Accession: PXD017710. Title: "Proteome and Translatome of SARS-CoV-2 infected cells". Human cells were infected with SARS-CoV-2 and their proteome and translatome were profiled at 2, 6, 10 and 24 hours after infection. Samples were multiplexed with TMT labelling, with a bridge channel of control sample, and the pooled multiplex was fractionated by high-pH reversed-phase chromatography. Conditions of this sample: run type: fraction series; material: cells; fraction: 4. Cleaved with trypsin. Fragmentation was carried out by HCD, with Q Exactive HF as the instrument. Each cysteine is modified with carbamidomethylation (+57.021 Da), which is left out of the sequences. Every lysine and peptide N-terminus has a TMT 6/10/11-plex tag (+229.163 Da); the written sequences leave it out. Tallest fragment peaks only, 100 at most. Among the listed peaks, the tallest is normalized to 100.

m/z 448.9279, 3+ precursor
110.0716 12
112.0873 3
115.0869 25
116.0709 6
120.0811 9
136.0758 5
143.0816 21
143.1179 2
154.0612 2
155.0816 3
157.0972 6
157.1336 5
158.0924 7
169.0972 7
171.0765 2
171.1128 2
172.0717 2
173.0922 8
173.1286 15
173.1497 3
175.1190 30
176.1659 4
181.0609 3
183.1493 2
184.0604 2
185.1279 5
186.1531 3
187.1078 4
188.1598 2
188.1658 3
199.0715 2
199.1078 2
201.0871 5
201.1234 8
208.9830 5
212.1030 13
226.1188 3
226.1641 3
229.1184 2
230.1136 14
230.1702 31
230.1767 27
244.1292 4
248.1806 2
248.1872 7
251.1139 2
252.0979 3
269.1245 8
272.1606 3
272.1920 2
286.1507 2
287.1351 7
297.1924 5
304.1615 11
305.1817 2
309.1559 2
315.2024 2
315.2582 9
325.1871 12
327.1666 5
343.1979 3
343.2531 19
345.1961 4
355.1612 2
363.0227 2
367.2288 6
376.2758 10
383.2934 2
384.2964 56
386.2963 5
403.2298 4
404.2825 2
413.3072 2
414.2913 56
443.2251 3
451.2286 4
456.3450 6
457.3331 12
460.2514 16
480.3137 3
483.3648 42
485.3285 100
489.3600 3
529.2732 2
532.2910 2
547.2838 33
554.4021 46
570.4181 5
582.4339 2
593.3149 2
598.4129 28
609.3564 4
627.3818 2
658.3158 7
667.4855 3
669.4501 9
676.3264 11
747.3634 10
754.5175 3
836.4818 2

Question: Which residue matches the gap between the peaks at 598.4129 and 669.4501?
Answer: Subtraction gives 71.0372, which matches the residue mass of alanine (A) (71.0371).

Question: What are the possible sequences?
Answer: {"LAAIAESGVER": 0.99}

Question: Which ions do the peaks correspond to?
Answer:
Imm-R-NH3	112.0873
internal AA-CO	115.0869
internal AA	143.0816
internal GV	157.0972
internal AI-CO	157.1336
y1-NH3	158.0924
internal AE-CO	173.0922
y1	175.1190
internal AI	185.1279
internal AE	201.0871
internal VE-CO	201.1234
internal SGV-H2O	226.1188
internal VE	229.1184
tag ion	230.1702
internal SGV	244.1292
y2-H2O	286.1507
y2-NH3	287.1351
y2	304.1615
a1	315.2582
b1	343.2531
a2	386.2963
y3	403.2298
b2	414.2913
y4-NH3	443.2251
a3	457.3331
y4	460.2514
b3	485.3285
y5-H2O	529.2732
y5	547.2838
a4	570.4181
b4	598.4129
y6-H2O	658.3158
b5	669.4501
y6	676.3264
y7	747.3634

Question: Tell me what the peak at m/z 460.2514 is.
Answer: mz=460.2514; ion=y4; description=the last 4 residues (GVER), charge 1+